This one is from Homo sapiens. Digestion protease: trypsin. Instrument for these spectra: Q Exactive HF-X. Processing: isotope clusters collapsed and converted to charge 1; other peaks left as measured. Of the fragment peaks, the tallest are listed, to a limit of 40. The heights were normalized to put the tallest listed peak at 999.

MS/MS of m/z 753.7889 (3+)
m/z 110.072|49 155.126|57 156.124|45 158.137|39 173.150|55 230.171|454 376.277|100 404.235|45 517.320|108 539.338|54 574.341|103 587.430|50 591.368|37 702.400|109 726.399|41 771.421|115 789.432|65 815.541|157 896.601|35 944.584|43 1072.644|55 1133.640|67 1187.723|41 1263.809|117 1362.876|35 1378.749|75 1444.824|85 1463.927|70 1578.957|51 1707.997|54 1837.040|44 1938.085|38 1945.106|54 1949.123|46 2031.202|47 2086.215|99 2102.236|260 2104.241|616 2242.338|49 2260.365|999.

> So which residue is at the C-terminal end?
The residue is lysine (K).

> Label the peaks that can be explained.
ion	m/z
y1	376.277
y2	539.338
y3	896.601
y5	1187.723
y7	1444.824
b1	587.430
b3	815.541
b4	944.584
b5	1072.644
y8-H2O++	771.421
tag ion	230.171

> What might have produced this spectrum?
1. [+229.1629]-K[+229.1629]LDEQYQK[+229.1629]YK[+229.1629] [0.99]

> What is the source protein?
Prefoldin subunit 3 (VBP1, P61758), residues 52 to 61.

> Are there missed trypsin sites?
Yes: after K1 and K8 (2 in all).